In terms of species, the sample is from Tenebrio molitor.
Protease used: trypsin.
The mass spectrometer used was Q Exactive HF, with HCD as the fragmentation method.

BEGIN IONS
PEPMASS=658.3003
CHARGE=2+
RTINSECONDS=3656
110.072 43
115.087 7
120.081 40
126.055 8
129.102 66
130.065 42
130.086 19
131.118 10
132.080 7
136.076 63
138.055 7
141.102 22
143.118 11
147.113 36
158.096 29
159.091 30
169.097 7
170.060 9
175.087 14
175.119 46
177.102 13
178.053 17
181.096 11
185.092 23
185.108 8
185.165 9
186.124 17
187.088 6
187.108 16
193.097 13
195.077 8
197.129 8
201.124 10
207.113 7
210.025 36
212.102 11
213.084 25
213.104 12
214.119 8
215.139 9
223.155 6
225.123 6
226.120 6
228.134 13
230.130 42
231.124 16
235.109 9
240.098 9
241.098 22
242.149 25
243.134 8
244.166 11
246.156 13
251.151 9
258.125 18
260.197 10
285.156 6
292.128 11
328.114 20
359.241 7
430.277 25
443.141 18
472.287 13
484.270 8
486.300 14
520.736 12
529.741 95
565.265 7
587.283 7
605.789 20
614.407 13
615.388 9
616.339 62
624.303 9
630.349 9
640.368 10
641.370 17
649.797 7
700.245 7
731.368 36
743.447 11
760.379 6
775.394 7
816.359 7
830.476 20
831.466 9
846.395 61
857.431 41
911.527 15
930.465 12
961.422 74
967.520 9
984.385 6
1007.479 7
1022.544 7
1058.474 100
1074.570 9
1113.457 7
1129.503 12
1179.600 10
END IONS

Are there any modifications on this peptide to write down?
No, nothing to report.

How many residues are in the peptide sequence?
Its length is 12 residues.

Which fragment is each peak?
y10: 1058.474
y10^2: 529.741
y9: 961.422
y6: 616.339
y8: 846.395
y1: 175.119
a2: 230.130
y7: 731.368
imm. W: 159.091
y4: 430.277
internal-PDD: 328.114
internal-PDDD: 443.141
b2: 258.125
y2: 246.156
y11: 1129.503
y10-H2O^2: 520.736
y11^2: 565.265
y3: 359.241

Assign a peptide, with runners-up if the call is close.
* WAPDDDGEAIAR (99%)

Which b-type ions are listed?
b2.